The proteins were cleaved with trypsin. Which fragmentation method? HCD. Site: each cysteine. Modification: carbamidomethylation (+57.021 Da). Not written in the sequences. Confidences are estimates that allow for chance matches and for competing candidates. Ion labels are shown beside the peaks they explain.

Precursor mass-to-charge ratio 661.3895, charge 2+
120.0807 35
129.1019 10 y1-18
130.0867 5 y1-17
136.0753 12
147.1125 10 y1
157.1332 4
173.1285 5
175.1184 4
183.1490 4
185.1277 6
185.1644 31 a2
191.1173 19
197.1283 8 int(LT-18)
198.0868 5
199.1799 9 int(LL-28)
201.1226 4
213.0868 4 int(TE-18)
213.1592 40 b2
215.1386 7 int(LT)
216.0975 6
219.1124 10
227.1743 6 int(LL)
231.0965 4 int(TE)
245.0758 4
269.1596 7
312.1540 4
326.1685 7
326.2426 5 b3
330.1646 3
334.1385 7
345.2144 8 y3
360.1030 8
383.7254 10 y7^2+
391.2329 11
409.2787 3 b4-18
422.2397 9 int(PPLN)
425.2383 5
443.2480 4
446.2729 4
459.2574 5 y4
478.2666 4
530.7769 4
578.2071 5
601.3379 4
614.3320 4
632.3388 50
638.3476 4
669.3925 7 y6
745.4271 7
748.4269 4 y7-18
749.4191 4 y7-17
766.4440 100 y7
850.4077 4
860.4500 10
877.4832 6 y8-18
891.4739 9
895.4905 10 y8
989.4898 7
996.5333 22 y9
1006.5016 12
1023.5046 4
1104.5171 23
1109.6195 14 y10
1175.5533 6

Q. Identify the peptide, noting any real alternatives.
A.
1. VLLTEPPLNPTK (almost certain, 99%)

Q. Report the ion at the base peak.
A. That peak, m/z 766.4440, is y7: the last 7 residues (PPLNPTK), charge 1+.

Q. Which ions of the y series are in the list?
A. y1, y3, y4, y6, y7, y8, y9 and y10.

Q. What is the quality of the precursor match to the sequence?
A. Error -0.6 ppm vs. calculated m/z 661.3899.

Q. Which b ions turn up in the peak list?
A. b2 and b3.